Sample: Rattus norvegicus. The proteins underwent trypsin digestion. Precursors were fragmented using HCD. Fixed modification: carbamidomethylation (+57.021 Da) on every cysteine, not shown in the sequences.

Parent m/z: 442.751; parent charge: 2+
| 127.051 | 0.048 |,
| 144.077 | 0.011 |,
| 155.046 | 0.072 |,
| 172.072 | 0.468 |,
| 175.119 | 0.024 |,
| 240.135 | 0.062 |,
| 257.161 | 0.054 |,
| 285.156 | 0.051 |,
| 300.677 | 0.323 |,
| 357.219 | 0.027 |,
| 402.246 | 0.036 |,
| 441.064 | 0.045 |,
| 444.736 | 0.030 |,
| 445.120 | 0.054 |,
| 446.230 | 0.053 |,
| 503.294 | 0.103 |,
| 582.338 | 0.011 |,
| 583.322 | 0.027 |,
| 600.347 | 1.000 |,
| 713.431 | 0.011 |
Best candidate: GNIPTLNR, very high
Chemical formula: C37H65N13O12
Monoisotopic mass: 883.4876 Da
Cleavages seen: 5 of 7
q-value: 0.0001
Observed mass: 883.487 Da
Order not shown by the fragments: G1-N2, L6-N7
Peak identities: y5+ 600.347 | b2+ 172.072 | y5++ 300.677 | y4+ 503.294 | b2-NH3+ 155.046 | a3+ 257.161 | b3+ 285.156 | y3+ 402.246 | y6++ 357.219 | y5-NH3+ 583.322 | y1+ 175.119 | y6+ 713.431 | y5-H2O+ 582.338 | a2+ 144.077